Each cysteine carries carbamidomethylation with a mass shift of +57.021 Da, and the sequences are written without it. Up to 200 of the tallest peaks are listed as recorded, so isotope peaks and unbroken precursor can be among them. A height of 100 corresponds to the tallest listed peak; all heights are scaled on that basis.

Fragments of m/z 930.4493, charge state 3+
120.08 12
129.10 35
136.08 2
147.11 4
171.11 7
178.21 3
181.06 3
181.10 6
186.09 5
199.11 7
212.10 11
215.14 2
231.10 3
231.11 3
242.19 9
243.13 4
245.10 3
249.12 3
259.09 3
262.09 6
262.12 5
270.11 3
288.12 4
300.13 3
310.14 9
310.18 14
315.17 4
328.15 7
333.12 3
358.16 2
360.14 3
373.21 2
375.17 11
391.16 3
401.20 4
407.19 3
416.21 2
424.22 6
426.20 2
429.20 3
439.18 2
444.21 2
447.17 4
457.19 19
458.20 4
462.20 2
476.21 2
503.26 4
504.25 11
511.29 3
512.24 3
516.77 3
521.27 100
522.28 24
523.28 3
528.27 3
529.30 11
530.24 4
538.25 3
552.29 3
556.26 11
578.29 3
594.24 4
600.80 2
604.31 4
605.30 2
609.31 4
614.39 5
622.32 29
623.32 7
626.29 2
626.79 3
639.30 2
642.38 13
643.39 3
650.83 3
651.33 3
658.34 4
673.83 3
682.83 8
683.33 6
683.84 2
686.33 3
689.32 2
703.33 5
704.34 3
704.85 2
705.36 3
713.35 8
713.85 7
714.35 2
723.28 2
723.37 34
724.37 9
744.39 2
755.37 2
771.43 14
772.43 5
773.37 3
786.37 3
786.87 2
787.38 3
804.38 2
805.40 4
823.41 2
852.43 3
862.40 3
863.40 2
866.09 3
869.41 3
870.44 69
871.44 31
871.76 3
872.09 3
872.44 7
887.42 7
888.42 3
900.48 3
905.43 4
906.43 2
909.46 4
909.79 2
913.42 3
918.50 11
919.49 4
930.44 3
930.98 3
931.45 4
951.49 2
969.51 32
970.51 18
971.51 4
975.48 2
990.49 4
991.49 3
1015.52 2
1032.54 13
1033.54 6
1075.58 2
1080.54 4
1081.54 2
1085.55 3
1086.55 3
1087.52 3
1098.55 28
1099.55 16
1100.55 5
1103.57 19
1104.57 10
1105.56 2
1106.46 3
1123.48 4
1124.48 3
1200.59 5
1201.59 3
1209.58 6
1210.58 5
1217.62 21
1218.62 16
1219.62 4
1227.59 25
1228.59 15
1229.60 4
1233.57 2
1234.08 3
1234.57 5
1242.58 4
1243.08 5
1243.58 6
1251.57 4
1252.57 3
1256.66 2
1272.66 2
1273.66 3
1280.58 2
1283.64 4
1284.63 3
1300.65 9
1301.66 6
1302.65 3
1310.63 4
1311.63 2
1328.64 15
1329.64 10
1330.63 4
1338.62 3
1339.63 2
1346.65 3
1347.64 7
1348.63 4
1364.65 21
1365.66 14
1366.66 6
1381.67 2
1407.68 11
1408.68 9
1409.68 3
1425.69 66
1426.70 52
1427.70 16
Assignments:
m/z 147.11: y1
m/z 310.18: y2
m/z 424.22: y3
m/z 521.27: y4
m/z 622.32: y5
m/z 723.37: y6
m/z 870.44: y7
m/z 969.51: y8
m/z 1098.55: y9
m/z 1227.59: y10
m/z 1328.64: y11
m/z 1425.69: y12
m/z 713.35: y12^2
m/z 1338.62: y23^2
m/z 242.19: b2
m/z 529.30: b5
m/z 642.38: b6
m/z 771.43: b7
m/z 918.50: b8
m/z 1032.54: b9
m/z 516.77: b9^2
m/z 1103.57: b10
m/z 552.29: b10^2
m/z 1217.62: b11
m/z 609.31: b11^2
m/z 1364.65: b12
m/z 682.83: b12^2
m/z 129.10: y1-H2O
m/z 407.19: y3-NH3
m/z 503.26: y4-H2O
m/z 504.25: y4-NH3
m/z 604.31: y5-H2O
m/z 605.30: y5-NH3
m/z 705.36: y6-H2O
m/z 852.43: y7-H2O
m/z 951.49: y8-H2O
m/z 1080.54: y9-H2O
m/z 1209.58: y10-H2O
m/z 1310.63: y11-H2O
m/z 1407.68: y12-H2O
m/z 511.29: b5-H2O
m/z 900.48: b8-H2O
m/z 1015.52: b9-NH3
m/z 1086.55: b10-NH3
m/z 1200.59: b11-NH3
m/z 600.80: b11-NH3^2
m/z 1300.65: b12-CH4SO
m/z 1346.65: b12-H2O
m/z 1347.64: b12-NH3
m/z 673.83: b12-H2O^2
m/z 773.37: b14-NH3^2
m/z 614.39: a6
m/z 1075.58: a10
m/z 930.44: precursor^3
m/z 171.11: internal PT-CO
m/z 181.10: internal PT-H2O
m/z 186.09: internal NA
m/z 199.11: internal PT
m/z 212.10: internal PN
m/z 215.14: internal EI-CO
m/z 231.10: internal TE
m/z 231.11: internal FT-H2O
m/z 243.13: internal EI
m/z 245.10: internal M[+15.9949]P
m/z 249.12: internal FT
m/z 259.09: internal EE
m/z 262.09: internal NM[+15.9949]
m/z 262.12: internal FN
m/z 270.11: internal GTE-H2O
m/z 288.12: internal GTE
m/z 300.13: internal NAN
m/z 310.14: internal PTE-H2O
m/z 328.15: internal PTE
m/z 333.12: internal ANM[+15.9949]
m/z 358.16: internal EEV
m/z 360.14: internal TEE
m/z 375.17: internal PNY
m/z 391.16: internal EFN
m/z 401.20: internal GTEI
m/z 416.21: internal KGTE
m/z 447.17: internal NANM[+15.9949]
m/z 457.19: internal PTEE
m/z 462.20: internal EFNA
m/z 476.21: internal TPNY
m/z 556.26: internal PTEEV
m/z 703.33: internal PTEEVF
m/z 120.08: imm. F
m/z 136.08: imm. Y
m/z 458.20: internal PTEE isotope
m/z 522.28: y4 isotope
m/z 523.28: y4 2nd isotope
m/z 623.32: y5 isotope
m/z 643.39: b6 isotope
m/z 683.33: b12^2 isotope
m/z 683.84: b12^2 2nd isotope
m/z 704.34: internal PTEEVF isotope
m/z 713.85: y12^2 isotope
m/z 714.35: y12^2 2nd isotope
m/z 724.37: y6 isotope
m/z 772.43: b7 isotope
m/z 871.44: y7 isotope
m/z 872.44: y7 2nd isotope
m/z 919.49: b8 isotope
m/z 970.51: y8 isotope
m/z 971.51: y8 2nd isotope
m/z 1033.54: b9 isotope
m/z 1081.54: y9-H2O isotope
m/z 1099.55: y9 isotope
m/z 1100.55: y9 2nd isotope
m/z 1104.57: b10 isotope
m/z 1105.56: b10 2nd isotope
m/z 1201.59: b11-NH3 isotope
m/z 1210.58: y10-H2O isotope
m/z 1218.62: b11 isotope
m/z 1219.62: b11 2nd isotope
m/z 1228.59: y10 isotope
m/z 1229.60: y10 2nd isotope
m/z 1301.66: b12-CH4SO isotope
m/z 1302.65: b12-CH4SO 2nd isotope
m/z 1311.63: y11-H2O isotope
m/z 1329.64: y11 isotope
m/z 1330.63: y11 2nd isotope
m/z 1348.63: b12-NH3 isotope
m/z 1365.66: b12 isotope
m/z 1366.66: b12 2nd isotope
m/z 1408.68: y12-H2O isotope
m/z 1409.68: y12-H2O 2nd isotope
m/z 1426.70: y12 isotope
m/z 1427.70: y12 2nd isotope
Assignment: IKGTEIEFNANM[+15.9949]PTEEVFTTPNYK - secure, 99%
Precursor mass error: -0.2 ppm; Bonds covered: 21 of 23; Neutral mass: 2788.326 Da

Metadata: Sample from Borreliella burgdorferi. The sample: run type: fraction series; strain: B31-5A4; extract: total proteome, high pH reversed-phase fractionation; fraction: fraction 2.